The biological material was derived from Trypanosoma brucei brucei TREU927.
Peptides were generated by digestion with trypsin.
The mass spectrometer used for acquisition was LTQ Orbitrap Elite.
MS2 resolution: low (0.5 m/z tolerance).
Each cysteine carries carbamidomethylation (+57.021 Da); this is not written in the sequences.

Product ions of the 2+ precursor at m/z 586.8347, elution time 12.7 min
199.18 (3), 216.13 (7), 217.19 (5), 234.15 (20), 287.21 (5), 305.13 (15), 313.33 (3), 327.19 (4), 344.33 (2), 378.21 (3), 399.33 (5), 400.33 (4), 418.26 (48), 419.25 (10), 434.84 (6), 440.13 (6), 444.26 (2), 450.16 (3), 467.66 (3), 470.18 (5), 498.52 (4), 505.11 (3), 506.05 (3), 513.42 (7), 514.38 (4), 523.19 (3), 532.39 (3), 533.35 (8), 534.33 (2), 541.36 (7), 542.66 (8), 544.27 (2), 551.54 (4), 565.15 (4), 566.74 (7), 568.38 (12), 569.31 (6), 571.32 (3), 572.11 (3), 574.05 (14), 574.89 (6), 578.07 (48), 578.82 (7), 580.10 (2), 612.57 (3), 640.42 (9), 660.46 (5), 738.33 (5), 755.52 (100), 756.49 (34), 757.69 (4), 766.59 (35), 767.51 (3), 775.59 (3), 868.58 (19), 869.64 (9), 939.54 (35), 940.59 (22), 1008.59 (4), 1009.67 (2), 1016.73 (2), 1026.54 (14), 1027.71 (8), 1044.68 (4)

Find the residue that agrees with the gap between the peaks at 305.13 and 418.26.
The gap comes to 113.13. The residue that fits is leucine or isoleucine (L/I), residue mass 113.08.

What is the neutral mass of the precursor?
Neutral mass = 2 × (m/z − 1.00728) = 1171.655 Da.

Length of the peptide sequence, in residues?
11 residues.

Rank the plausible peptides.
RIEAAVDIASK (prob. 99%)

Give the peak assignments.
234.15 y2; 305.13 y3; 418.26 y4; 533.35 y5; 1016.73 y10; 399.33 b3; 541.36 b5; 640.42 b6; 755.52 b7; 868.58 b8; 939.54 b9; 1026.54 b10; 216.13 y2-H2O; 287.21 y3-H2O; 738.33 b7-NH3; 1008.59 b10-H2O; 578.07 precursor-H2O++; 419.25 y4 iso1; 534.33 y5 iso1; 756.49 b7 iso1; 869.64 b8 iso1; 940.59 b9 iso1; 1027.71 b10 iso1

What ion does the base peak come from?
At m/z 755.52: b7, corresponding to the first 7 residues (RIEAAVD), charge 1+.

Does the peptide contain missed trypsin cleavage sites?
1 in total, after R1.